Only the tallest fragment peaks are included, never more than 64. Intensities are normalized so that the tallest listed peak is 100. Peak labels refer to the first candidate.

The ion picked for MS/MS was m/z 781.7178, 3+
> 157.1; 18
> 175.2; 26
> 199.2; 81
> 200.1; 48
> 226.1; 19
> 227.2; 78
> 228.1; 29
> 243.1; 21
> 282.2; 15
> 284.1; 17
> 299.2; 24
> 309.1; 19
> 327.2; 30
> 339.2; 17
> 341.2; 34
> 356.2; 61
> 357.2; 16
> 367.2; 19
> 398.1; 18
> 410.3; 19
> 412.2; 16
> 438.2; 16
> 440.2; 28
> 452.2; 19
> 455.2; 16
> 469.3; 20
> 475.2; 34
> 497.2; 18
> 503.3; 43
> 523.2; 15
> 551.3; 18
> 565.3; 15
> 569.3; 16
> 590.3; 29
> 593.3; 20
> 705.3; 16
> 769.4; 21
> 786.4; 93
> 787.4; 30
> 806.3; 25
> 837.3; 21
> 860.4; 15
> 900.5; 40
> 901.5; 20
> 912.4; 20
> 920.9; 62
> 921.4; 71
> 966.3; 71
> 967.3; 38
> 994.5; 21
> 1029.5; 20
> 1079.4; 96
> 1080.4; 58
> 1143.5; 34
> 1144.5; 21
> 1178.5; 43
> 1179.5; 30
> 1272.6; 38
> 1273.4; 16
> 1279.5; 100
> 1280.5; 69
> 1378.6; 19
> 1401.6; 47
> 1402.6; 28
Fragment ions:
157.1	b2 or y1-H2O
175.2	y1
339.2	b4-NH3
356.2	b4
357.2	b4 13C
438.2	b5-NH3
455.2	b5
475.2	y3
551.3	b6-NH3
590.3	y4
705.3	y5
769.4	b15++
806.3	y6
860.4	y14++
966.3	y7
967.3	y7 13C
994.5	y17++
1079.4	y8
1080.4	y8 13C
1143.5	y20++
1178.5	y9
1179.5	y9 13C
1279.5	y10
1280.5	y10 13C
1378.6	y11
Best match: GVAQVLGPENVTVIC[Carbamidomethyl]TDDYHR [almost certain, 99%]
Modified residues: carbamidomethylation on C15; Chemical formula: C100H159N29O34S; Calculated mass: 2342.1325 Da; Matched intensity: 43%; Cleavages seen: 14 of 20; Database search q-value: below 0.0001; Source protein: Phosphoribulokinase/uridine kinase (Tery_1845, Q114H3); Location: 24-44; Species: Trichodesmium erythraeum; Measured neutral mass: 2342.132 Da; Order taken from the database: V2-Q4, L6-G7, P8-N10, Y19-H20

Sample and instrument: The sample under study is from Trichodesmium erythraeum IMS101. Conditions of this sample: strain: IMS101. Digest: trypsin. Which instrument? Orbitrap Fusion. Fragment masses are of low resolution, good to about 0.5 m/z.